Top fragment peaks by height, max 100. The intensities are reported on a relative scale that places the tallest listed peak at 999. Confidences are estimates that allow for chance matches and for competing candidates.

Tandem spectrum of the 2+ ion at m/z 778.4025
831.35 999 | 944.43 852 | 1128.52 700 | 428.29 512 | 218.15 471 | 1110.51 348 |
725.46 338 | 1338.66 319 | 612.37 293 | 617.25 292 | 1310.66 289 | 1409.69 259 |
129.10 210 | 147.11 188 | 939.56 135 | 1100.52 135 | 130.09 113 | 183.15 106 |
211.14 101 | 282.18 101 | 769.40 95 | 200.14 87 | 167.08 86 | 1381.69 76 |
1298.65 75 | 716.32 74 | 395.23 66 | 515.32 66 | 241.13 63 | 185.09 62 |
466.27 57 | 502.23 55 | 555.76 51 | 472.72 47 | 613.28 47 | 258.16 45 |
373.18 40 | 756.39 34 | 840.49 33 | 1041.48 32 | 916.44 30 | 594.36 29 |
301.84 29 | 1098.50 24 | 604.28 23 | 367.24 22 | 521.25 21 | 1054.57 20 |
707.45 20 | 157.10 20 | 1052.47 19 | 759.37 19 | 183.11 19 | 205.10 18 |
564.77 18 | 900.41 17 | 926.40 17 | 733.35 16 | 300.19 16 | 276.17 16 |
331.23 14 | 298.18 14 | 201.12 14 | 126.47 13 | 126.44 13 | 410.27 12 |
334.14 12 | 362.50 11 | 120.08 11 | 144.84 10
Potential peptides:
- TRDEDVDLPSPIAK (confidence 99%)
Precursor mass error: +1.0 ppm; Explained intensity: 96%; Protein: Uncharacterized protein (SMACR_04197, A0A8S8ZMU5); Organism: Sordaria macrospora; Residues the ladder does not order: T1-R2
Explained peaks: 129.10 y1-H2O, 130.09 y1-NH3, 147.11 y1, 157.10 PS-CO internal, 167.08 PS-H2O internal, 183.15 LP-CO internal, 185.09 PS internal, 200.14 y2-H2O, 201.12 y2-NH3, 211.14 LP internal, 218.15 y2, 241.13 b2-NH3, 258.16 b2, 282.18 PIA internal, 298.18 LPS internal, 331.23 y3, 373.18 b3, 395.23 LPSP internal, 410.27 y4-H2O, 428.29 y4, 466.27 PSPIA internal, 472.72 b8++, 502.23 b4, 515.32 y5, 521.25 b9++, 555.76 b10-H2O++, 564.77 b10++, 594.36 y6-H2O, 604.28 b11-H2O++, 612.37 y6, 613.28 b11++, 617.25 b5, 707.45 y7-H2O, 716.32 b6, 725.46 y7, 769.40 parent-H2O++, 831.35 b7, 840.49 y8, 916.44 a8, 939.56 y9, 944.43 b8, 1041.48 b9, 1054.57 y10, 1100.52 a10, 1110.51 b10-H2O, 1128.52 b10, 1298.65 y12, 1310.66 a12, 1338.66 b12, 1381.69 a13, 1409.69 b13

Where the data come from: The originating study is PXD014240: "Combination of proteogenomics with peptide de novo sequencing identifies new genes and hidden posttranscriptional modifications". Sample from Sordaria macrospora. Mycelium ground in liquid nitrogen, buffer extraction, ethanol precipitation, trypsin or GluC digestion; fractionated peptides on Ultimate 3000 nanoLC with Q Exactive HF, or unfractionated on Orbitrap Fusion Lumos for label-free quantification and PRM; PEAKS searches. Sample conditions: strain: R19027 (wild type); genotype: wild type; genome: PRJNA391581; material: mycelium; time: 7 days; medium: BMM liquid medium; method: trypsin digestion, pH 8. Proteins were cut into peptides with trypsin.